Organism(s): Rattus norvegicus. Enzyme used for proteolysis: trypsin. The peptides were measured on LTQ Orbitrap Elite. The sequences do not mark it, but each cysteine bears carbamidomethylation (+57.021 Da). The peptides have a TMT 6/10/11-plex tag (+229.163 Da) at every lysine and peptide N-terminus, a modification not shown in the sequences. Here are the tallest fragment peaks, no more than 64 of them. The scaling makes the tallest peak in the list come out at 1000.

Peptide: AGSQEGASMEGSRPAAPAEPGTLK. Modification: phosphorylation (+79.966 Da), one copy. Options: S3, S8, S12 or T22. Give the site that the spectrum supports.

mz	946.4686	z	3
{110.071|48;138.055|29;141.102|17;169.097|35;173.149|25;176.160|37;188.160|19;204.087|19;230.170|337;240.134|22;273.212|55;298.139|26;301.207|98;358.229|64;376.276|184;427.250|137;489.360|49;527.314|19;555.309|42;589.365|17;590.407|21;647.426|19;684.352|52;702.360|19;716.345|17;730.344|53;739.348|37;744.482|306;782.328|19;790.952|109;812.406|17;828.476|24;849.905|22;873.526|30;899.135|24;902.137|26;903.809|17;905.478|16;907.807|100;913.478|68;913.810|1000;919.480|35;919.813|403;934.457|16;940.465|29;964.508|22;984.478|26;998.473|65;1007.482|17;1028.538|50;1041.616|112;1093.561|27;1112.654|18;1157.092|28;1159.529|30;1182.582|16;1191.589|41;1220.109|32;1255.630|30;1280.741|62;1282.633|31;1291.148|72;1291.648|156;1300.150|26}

The modified residue is S3: AGS(+79.97)QEGASMEGSRPAAPAEPGTLK. Take y17++ at 964.508, y19++ at 1028.538 and y21++ at 1157.092: this evidence fits S3 and not S8. The evidence from y14++ at 790.952, y19++ at 1028.538 and y21++ at 1157.092 fits S3 and not S12. Checked against y5 at 744.482, y14++ at 790.952 and y8 at 1041.616: S3 fits, no fit for T22.

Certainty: high
Interpreted peaks:
141.102	internal-PA-CO
169.097	internal-PA
230.170	tag ion
240.134	internal-PAA
273.212	a1
298.139	internal-PAE
301.207	b1
358.229	b2
376.276	y1
427.250	b3-H3PO4
489.360	y2
555.309	b4-H3PO4
590.407	y3
647.426	y4
684.352	b5-H3PO4
730.344	b13-H3PO4++
744.482	y5
782.328	b5
790.952	y14++
812.406	b7-H3PO4
849.905	b16-H3PO4++
873.526	y6
913.810	prec-H3PO4+++
940.465	prec-H2O+++
964.508	y17++
998.473	b19-H3PO4++
1028.538	y19++
1041.616	y8
1112.654	y9
1157.092	y21++
1159.529	b10-H3PO4
1182.582	b23-H3PO4++
1191.589	y22-H3PO4++
1220.109	y23-H3PO4++
1280.741	y11